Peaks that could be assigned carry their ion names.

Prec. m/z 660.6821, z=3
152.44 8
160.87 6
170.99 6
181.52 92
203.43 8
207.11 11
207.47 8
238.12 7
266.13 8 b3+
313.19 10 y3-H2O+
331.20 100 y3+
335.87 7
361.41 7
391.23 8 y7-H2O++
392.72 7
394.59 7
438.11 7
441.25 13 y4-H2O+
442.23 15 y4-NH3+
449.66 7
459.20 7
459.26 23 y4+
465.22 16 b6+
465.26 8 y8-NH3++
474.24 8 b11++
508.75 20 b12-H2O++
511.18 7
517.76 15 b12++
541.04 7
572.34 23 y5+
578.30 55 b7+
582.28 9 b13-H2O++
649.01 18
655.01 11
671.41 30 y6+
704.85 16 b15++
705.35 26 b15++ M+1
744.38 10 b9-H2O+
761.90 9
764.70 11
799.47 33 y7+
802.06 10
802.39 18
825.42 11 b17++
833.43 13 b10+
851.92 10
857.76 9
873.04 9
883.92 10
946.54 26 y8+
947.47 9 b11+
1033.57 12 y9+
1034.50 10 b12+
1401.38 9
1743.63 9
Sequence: AGHAGALPSANSFQVLQPSK
Confidence: very high, 99%
Modifications: none
Mass error: +1.0 ppm
Explained intensity: 61%
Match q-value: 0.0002
Organism: Chlamydomonas reinhardtii
Observed mass: 1979.024 Da
Residues whose order the peaks leave open: A1-H3, A4-A6, P8-A10, P18-K20

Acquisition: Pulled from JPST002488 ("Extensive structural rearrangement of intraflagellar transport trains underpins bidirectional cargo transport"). The sample was sourced from Chlamydomonas reinhardtii. Digested with trypsin. Acquired on Orbitrap Eclipse.